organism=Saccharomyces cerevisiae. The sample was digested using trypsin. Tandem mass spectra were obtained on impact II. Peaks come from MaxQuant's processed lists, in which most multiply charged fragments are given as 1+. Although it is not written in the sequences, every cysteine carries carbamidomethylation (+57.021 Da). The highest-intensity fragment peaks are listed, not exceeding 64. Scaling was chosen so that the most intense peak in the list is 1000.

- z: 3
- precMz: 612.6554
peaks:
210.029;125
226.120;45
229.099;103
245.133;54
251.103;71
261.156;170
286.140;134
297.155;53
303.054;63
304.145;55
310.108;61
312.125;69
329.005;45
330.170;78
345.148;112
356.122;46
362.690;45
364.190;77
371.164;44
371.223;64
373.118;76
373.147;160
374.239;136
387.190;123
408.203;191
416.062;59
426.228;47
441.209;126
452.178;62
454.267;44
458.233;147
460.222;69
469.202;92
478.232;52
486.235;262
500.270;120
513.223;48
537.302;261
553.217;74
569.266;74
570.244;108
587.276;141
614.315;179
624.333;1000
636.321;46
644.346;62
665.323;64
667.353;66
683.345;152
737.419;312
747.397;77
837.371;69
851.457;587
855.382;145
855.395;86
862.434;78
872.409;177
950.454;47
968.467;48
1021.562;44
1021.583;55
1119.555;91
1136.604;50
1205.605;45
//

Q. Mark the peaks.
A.
| m/z | ion |
|---|---|
| 251.10 | int SY |
| 261.16 | y2 |
| 286.14 | int LDG |
| 356.12 | b4-NH3 |
| 373.15 | b4 |
| 374.24 | y3 |
| 387.19 | int TLDG |
| 426.23 | y7^2 |
| 458.23 | a5 |
| 469.20 | b5-NH3 |
| 478.23 | int NISY |
| 486.24 | b5 |
| 537.30 | y4 |
| 569.27 | b6-H2O |
| 570.24 | b6-NH3 |
| 587.28 | b6 |
| 624.33 | y5 |
| 667.35 | y12-NH3^2 |
| 683.35 | b7-NH3 |
| 737.42 | y6 |
| 851.46 | y7 |
| 855.38 | b9-NH3 |
| 872.41 | b9 |
| 968.47 | b10-NH3 |
| 1021.56 | y9 |
| 1119.56 | y10-NH3 |
| 1136.60 | y10 |

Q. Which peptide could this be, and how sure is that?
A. {"GSNNITLDGINISYLNK": 0.99}

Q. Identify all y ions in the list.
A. y2, y3, y4, y5, y6, y7, y9 and y10.

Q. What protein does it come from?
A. Putative COX1/OXI3 intron 2 protein (AI2, P03876), residues 312 to 328.

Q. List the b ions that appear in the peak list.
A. b4, b5, b6 and b9.

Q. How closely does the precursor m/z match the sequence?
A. The error is +1.0 ppm, given a calculated m/z of 612.6548.